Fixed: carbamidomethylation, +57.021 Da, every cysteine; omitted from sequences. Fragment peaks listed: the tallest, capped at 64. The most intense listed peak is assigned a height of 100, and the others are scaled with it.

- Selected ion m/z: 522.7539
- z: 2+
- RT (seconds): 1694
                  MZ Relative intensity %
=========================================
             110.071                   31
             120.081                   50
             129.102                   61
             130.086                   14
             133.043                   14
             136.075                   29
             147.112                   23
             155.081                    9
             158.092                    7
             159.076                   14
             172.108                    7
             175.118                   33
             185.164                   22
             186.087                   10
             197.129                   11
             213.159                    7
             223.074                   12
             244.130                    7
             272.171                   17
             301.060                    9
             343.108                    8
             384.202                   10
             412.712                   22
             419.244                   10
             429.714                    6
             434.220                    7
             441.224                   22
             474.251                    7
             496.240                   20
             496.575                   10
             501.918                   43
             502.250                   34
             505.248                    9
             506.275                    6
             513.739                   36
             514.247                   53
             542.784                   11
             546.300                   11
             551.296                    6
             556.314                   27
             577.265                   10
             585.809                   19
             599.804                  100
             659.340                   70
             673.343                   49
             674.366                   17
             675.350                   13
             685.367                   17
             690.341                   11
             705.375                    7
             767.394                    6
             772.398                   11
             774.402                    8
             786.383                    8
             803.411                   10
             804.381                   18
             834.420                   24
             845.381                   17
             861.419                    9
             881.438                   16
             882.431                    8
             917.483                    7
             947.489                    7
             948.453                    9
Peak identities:
| m/z | ion |
|---|---|
| 175.118 | y1 |
| 419.244 | y3 |
| 767.394 | y6 |
| 384.202 | y6(2+) |
| 412.712 | y7(2+) |
| 881.438 | y8 |
| 441.224 | y8(2+) |
| 158.092 | y1-NH3 |
| 514.247 | prec-NH3(2+) |
| 110.071 | immonium H |
| 136.075 | immonium Y |
What it could be:
  YGGPNHIMR | likely

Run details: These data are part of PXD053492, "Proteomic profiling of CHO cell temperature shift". organism=Cricetulus griseus. Proteolytic enzyme: trypsin. MS instrument: Orbitrap Eclipse | fragmentation: HCD.